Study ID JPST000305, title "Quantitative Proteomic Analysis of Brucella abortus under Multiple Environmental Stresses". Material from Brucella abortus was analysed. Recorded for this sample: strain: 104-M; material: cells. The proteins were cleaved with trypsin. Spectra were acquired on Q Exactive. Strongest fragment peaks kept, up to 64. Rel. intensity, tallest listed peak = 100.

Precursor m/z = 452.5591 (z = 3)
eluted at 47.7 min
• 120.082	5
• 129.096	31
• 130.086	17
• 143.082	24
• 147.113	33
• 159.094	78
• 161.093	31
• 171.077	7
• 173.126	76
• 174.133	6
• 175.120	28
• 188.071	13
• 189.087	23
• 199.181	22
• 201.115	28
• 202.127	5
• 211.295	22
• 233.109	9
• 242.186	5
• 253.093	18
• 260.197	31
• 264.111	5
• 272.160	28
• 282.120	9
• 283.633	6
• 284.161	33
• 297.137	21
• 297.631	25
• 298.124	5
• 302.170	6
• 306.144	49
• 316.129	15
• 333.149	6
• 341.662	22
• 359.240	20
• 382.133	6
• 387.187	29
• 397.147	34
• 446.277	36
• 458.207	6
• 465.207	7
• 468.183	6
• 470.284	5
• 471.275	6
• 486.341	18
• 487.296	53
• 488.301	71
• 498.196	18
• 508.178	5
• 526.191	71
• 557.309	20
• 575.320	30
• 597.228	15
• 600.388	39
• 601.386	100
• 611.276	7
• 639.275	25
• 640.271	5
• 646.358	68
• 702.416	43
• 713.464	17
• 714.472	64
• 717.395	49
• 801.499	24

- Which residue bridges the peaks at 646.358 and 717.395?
  Subtraction gives 71.037, which matches the residue mass of alanine (A) (71.037).

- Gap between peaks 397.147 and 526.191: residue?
  Taking the difference yields 129.044, in agreement with glutamate (E), residue mass 129.043.

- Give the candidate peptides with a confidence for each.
  GSHDEIAAEWLK
Estimated confidence: very high
Competing matches: none

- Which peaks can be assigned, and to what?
  - 159.094: Imm-W
- 526.191: b5+
- 646.358: y5+
- 717.395: y6+
- 446.277: y3+
- 397.147: b4+
- 147.113: y1+
- 260.197: y2+
- 575.320: y4+
- 639.275: b6+
- 557.309: y4-H2O+
- 498.196: a5+
- 130.086: y1-NH3+
- 282.120: b3+
- 611.276: a6+
- 458.207: AAEW internal
- 508.178: b5-H2O+
- 264.111: b3-H2O+
- 242.186: y2-H2O+

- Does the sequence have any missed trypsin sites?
  Missed cleavages: none.